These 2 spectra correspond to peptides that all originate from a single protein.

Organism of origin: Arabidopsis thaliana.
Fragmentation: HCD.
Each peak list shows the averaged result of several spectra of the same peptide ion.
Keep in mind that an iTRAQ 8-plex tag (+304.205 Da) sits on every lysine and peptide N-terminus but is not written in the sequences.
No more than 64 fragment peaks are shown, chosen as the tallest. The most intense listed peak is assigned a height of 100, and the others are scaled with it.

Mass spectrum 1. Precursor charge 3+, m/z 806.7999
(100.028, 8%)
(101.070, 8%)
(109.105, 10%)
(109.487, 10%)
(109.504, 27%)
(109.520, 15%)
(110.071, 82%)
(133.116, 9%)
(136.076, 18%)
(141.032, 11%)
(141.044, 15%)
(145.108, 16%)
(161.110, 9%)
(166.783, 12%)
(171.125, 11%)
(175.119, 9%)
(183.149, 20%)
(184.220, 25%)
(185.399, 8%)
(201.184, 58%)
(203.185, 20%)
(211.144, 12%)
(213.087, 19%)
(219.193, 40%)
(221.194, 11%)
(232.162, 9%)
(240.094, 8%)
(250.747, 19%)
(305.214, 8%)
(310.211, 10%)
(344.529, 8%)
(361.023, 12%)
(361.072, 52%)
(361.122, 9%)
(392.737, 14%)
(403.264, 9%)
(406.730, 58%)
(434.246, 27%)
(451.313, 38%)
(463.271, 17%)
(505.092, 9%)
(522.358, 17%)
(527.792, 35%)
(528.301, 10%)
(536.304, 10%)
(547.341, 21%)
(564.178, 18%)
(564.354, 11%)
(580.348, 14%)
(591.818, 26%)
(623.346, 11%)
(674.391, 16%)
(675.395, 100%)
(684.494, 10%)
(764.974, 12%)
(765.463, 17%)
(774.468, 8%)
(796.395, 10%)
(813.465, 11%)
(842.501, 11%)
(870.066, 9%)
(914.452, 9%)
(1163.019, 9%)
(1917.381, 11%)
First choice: ELQHIEQVFTPLVEK
Assignment confidence: secure, 99%
Also possible: -
Identified fragments: y1 at 451.313 | y2 at 580.348 | b1 at 434.246 | b2 at 547.341 | b3 at 675.395 | b4²⁺ at 406.730 | b5²⁺ at 463.271 | b6²⁺ at 527.792 | b7²⁺ at 591.818 | y9-NH3²⁺ at 674.391 | internal PLV at 310.211 | imm(Q) at 101.070 | imm(H) at 110.071 | intact tag at 305.214 | b6²⁺+i at 528.301

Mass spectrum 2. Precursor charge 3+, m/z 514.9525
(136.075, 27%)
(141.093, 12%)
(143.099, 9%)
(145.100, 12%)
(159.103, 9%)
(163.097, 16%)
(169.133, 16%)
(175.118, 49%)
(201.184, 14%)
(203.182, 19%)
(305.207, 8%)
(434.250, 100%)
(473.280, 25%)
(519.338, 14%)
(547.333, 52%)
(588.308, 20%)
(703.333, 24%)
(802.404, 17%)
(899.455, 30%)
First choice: ELPPVDDQVAR
Assignment confidence: secure, 99%
Also possible: -
Identified fragments: y1 at 175.118 | y4 at 473.280 | y5 at 588.308 | y6 at 703.333 | y7 at 802.404 | y8 at 899.455 | b1 at 434.250 | b2 at 547.333 | a2 at 519.338 | intact tag at 305.207

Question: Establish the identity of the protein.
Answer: 4-hydroxy-3-methylbut-2-en-1-yl diphosphate synthase (ferredoxin), chloroplastic (ISPG, F4K0E8).

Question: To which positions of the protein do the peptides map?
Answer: ELQHIEQVFTPLVEK (211-225), ELPPVDDQVAR (456-466).

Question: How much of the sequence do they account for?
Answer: The sequence coverage is 26 of 741 residues, equal to 4%.